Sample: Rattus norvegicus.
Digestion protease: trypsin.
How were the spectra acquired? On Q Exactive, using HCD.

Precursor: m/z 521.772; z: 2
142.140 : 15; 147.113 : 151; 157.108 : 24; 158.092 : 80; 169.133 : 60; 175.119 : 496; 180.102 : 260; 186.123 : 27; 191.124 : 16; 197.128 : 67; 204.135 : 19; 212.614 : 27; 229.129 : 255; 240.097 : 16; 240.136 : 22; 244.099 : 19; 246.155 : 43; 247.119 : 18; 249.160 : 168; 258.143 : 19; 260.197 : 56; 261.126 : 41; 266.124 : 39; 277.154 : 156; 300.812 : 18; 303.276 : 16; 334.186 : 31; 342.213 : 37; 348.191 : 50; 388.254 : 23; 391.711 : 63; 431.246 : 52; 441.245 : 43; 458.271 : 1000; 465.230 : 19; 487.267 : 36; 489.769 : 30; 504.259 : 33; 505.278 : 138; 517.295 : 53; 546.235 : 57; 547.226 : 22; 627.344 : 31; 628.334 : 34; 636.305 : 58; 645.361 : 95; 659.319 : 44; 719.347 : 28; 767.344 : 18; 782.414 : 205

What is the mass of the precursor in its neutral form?
Evaluating 2 × (m/z − 1.00728) gives 1041.529 Da.

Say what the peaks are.
m/z 147.113: y1+
m/z 260.197: y2+
m/z 388.254: y3+
m/z 517.295: y4+
m/z 645.361: y5+
m/z 782.414: y6+
m/z 391.711: y6++
m/z 465.230: y7++
m/z 261.126: b2+
m/z 627.344: y5-H2O+
m/z 628.334: y5-NH3+
m/z 197.128: b2-CH4SO+
m/z 334.186: b3-CH4SO+
m/z 719.347: b6-CH4SO+
m/z 489.769: prec-CH4SO++

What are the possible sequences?
1. LM[Oxidation]HQEQLK (prob. 0.99)